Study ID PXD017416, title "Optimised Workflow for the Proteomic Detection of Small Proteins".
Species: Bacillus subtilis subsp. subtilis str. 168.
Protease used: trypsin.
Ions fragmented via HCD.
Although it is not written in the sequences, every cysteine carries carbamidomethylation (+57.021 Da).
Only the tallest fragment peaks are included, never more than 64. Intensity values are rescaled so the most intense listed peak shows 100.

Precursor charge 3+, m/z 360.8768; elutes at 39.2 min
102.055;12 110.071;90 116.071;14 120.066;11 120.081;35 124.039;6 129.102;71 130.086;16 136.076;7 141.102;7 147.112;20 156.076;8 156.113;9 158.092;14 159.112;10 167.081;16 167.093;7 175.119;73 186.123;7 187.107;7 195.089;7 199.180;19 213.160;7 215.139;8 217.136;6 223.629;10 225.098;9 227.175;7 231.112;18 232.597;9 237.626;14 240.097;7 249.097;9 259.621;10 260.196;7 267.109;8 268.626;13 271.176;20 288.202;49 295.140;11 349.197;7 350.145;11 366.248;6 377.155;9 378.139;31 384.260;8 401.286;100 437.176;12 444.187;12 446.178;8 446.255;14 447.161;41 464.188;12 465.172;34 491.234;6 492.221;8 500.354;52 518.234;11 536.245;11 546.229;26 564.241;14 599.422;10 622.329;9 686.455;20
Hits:
1) QEHSVVLIR 0.99
PTMs: none
Chemical formula: C47H81N15O14
Monoisotopic mass: 1079.6087 Da
Error: -0.2 ppm
Explained intensity: 55%
Cleavages seen: 6 of 8
Source protein: Small ribosomal subunit protein uS12 (rpsL, P21472)
Neutral mass: 1079.609 Da
Annotation: E immonium (102.055) | H immonium (110.071) | y(1)-NH3 (158.092) | internal-SV-CO (159.112) | y(1) (175.119) | internal-SV (187.107) | internal-LI-CO (199.180) | internal-VL (213.160) | internal-HS (225.098) | internal-LI (227.175) | b(4)-H2O++ (232.597) | b(2)-H2O (240.097) | internal-EH-H2O (249.097) | internal-EH (267.109) | y(2)-NH3 (271.176) | y(2) (288.202) | b(3)-H2O (377.155) | b(3)-NH3 (378.139) | y(3)-NH3 (384.260) | y(3) (401.286) | b(4)-H2O (464.188) | b(4)-NH3 (465.172) | y(4) (500.354) | b(5)-NH3 (564.241) | y(5) (599.422) | y(6) (686.455)